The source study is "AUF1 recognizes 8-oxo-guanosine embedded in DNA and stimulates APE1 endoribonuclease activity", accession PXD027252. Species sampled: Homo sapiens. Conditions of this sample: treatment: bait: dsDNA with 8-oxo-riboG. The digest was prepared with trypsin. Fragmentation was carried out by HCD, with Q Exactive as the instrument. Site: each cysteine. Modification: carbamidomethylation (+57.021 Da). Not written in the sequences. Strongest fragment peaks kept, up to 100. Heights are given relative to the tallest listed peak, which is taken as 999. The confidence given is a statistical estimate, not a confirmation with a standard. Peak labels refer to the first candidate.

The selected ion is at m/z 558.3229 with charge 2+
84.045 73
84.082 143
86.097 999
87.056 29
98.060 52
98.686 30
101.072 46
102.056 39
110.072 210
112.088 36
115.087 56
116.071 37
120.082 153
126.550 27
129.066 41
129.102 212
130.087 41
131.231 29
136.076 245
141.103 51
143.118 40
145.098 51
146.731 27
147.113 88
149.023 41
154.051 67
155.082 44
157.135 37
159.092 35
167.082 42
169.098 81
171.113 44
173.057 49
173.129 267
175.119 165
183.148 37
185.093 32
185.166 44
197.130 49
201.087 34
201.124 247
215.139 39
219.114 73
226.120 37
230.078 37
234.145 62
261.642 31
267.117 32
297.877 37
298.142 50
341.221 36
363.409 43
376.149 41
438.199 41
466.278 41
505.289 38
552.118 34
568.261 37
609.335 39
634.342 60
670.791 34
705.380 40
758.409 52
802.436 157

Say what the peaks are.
[(147.113, "y1"), (234.145, "y2"), (634.342, "y6"), (705.380, "y7"), (802.436, "y8"), (201.124, "b2"), (129.102, "y1-H2O"), (130.087, "y1-NH3"), (173.129, "a2"), (298.142, "PAE internal"), (84.045, "imm. E-H2O"), (84.082, "imm. K-NH3"), (86.097, "imm. L/I"), (102.056, "imm. E")]

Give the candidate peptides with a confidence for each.
SLIPAEGTLSK
How sure: 99%

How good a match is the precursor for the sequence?
Calc. m/z 558.3190, error +7.0 ppm.

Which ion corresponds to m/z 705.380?
The ion at m/z 705.380 is y7, corresponding to the last 7 residues (AEGTLSK), charge 1+.